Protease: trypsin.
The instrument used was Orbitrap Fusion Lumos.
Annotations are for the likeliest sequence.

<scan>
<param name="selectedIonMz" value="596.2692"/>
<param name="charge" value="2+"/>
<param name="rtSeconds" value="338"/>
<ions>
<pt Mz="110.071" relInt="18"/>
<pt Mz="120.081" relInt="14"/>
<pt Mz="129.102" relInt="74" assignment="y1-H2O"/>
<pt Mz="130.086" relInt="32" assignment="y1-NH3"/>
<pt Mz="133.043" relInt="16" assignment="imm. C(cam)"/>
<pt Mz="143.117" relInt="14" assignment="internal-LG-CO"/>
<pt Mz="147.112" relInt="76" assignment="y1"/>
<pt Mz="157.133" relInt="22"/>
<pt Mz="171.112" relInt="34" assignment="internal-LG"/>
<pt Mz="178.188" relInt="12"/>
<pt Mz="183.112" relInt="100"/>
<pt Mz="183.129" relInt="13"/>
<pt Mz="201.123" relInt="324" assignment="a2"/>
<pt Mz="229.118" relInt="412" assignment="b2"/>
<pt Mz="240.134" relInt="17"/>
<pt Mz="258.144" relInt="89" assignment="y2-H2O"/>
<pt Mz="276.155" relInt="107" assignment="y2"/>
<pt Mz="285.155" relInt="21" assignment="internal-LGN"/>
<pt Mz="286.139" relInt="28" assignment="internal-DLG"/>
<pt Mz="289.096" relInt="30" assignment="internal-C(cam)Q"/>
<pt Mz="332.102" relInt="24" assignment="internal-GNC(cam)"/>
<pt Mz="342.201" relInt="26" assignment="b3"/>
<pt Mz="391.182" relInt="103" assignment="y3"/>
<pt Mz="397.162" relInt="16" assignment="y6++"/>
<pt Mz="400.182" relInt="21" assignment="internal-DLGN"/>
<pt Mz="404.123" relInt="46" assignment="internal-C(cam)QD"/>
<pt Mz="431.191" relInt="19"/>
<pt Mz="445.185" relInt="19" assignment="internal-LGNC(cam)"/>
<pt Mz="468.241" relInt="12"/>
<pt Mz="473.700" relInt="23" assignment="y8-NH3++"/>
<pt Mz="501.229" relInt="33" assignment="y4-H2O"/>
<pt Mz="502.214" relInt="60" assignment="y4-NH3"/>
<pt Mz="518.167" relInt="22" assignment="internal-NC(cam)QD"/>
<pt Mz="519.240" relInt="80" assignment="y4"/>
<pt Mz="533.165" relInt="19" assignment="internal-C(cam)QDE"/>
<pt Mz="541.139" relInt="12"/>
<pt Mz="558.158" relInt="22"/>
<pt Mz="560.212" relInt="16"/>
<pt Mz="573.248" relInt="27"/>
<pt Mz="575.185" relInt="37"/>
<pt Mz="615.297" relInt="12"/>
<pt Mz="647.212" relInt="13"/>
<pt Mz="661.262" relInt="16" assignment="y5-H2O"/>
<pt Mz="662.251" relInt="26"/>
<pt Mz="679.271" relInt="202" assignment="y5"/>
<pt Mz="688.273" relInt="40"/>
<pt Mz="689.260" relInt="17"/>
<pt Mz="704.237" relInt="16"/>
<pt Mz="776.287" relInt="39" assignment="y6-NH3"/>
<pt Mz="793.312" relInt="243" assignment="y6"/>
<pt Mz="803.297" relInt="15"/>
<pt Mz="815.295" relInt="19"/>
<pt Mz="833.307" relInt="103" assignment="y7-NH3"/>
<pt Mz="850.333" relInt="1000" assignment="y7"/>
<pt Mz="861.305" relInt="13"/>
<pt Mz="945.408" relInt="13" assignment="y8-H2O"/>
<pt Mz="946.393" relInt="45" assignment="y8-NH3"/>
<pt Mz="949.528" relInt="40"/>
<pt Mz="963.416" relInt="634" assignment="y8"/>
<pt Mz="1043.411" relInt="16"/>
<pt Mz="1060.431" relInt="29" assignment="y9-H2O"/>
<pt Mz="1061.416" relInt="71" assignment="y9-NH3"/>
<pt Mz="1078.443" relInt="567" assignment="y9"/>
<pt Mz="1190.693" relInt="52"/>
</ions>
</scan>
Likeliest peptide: IDLGNC(cam)QDEK (99%)
Modified residues: carbamidomethylation on C6; Elemental formula: C47H78N14O20S; Theoretical neutral mass: 1190.5238 Da; Precursor mass error: +0.1 ppm; Matched intensity: 88%; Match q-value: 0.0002; Neutral mass: 1190.524 Da; Order not fixed by the main ion series: none